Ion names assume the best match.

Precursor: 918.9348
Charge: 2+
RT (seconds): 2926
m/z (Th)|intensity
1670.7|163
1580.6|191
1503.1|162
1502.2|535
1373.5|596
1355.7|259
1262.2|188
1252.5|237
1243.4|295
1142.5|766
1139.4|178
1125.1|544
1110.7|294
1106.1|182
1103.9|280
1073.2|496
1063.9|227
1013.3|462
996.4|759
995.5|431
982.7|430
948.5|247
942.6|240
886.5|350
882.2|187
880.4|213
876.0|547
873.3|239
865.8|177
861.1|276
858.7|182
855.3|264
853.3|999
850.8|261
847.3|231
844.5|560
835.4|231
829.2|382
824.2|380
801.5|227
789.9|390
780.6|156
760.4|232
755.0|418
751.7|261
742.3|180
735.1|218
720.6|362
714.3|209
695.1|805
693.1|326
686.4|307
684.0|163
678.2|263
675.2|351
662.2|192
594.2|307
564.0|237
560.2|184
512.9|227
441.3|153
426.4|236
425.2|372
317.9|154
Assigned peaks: y(3) at 317.9 | y(5) at 594.2 | b(6)-NH3 at 684.0 | y(6) at 695.1 | b(13) 2+ at 760.4 | y(7) at 824.2 | b(7) at 829.2 | b(15) 2+ at 853.3 | b(9) at 1013.3 | b(10) at 1142.5 | b(11) at 1243.4 | y(14) at 1580.6
Match: QQADEEKLAETFEGEL
Match probability: 99%
Mods: none; Formula: C78H121N19O32; Matched intensity: 25%; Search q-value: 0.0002; Taxon: Mus musculus

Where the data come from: Sample organism: Mus musculus. Experimental condition: material: heart ventricle lysate. Proteins were subjected to digestion with trypsin. MS/MS on LTQ Orbitrap Discovery, fragmentation by CID. MS2 resolution: low (0.5 m/z tolerance).